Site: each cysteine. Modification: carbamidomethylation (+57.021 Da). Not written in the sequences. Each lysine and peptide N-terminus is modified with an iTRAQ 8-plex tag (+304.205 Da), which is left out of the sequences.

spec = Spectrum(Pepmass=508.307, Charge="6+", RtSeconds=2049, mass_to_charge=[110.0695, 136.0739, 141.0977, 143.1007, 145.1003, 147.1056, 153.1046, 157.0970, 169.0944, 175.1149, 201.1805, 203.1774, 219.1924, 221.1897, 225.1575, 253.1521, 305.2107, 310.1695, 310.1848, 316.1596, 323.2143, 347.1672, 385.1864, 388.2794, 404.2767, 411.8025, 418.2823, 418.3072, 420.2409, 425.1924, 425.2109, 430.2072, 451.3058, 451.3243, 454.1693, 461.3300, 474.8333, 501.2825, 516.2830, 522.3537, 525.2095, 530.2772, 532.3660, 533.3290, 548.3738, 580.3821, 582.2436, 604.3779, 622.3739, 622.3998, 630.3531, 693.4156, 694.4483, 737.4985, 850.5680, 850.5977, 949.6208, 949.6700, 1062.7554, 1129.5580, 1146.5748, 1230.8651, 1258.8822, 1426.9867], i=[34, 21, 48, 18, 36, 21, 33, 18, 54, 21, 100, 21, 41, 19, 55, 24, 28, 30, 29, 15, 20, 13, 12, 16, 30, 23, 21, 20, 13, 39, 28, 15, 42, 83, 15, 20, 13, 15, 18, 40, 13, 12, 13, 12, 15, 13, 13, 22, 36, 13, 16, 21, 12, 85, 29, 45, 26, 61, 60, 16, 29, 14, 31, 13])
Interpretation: KLVLPVPAFNVINGGSHAGNK, probability 99%
PTMs: only the fixed ones
Molecular formula: C118[13C]21H230N37[15N]3O35
Monoisotopic mass: 3043.8063 Da
Explained intensity: 29%
Backbone bonds with an ion: 10 of 20
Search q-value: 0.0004
Precursor neutral mass: 3043.798 Da
Order taken from the database: P5-V6, P7-A8, F9-N13, G14-H17, G19-N20
Ion assignments:
  110.0695 immonium H
  430.2072 int(PAFN)
  451.3243 y1
  516.2830 y8^2
  604.3779 y3-H2O
  622.3739 y3
  693.4156 y4
  737.4985 b1
  850.5977 b2
  949.6700 b3
  1062.7554 b4
  1258.8822 b6
  1426.9867 b8

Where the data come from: Sample source (organism): Arachis hypogaea. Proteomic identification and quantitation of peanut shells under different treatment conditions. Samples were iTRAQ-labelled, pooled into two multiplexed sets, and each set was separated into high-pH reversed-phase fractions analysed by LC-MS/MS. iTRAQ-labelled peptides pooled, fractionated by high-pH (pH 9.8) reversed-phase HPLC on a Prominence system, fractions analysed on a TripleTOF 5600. Conditions of this sample: run type: fraction series; material: shell; extract: high-pH reversed-phase peptide fraction; itraq channels: mixed treatment conditions. Proteolysis was carried out with trypsin. Acquisition was done on TripleTOF 5600.